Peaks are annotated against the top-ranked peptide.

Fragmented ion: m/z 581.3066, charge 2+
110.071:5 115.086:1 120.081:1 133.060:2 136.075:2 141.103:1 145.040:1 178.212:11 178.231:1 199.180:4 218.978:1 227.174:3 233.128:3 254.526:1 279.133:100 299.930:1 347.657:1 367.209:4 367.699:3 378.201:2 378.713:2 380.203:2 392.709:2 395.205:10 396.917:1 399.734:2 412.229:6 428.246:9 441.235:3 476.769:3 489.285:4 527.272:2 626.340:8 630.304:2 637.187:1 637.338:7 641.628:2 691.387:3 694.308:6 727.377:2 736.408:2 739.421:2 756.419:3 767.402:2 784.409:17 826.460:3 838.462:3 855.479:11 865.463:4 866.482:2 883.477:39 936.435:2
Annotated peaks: 110.071 -> imm. H | 120.081 -> imm. F | 136.075 -> imm. Y | 279.133 -> y2 | 367.209 -> a4 | 378.201 -> y3 | 380.203 -> internal-HK(+114.04) | 392.709 -> b6++ | 395.205 -> b4 | 527.272 -> internal-HK(+114.04)F | 626.340 -> internal-HK(+114.04)FV | 637.338 -> b5 | 756.419 -> a6 | 767.402 -> y5 | 784.409 -> b6 | 855.479 -> a7 | 865.463 -> b7-H2O | 883.477 -> b7
Hits:
#1 GSIHK(+114.04)FVPY (prob. 95%)
Elemental formula: C55H80N14O14
Bonds covered: 4 of 8
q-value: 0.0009
Taxon: Homo sapiens
Measured neutral mass: 1160.599 Da
Residues the ladder does not order: G1-H4, P8-Y9

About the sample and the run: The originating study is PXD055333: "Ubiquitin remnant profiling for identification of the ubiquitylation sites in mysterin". This sample is of Homo sapiens origin. Sample details: strain: HEK293T; material: cells; genotype: mysterin ATPase mutant (K2426A/K2775A) overexpression; extract: K-ε-GG ubiquitin remnant peptide enrichment. The protein sample was treated with trypsin for digestion. Fragmentation was carried out by HCD, with Orbitrap Fusion Lumos as the instrument.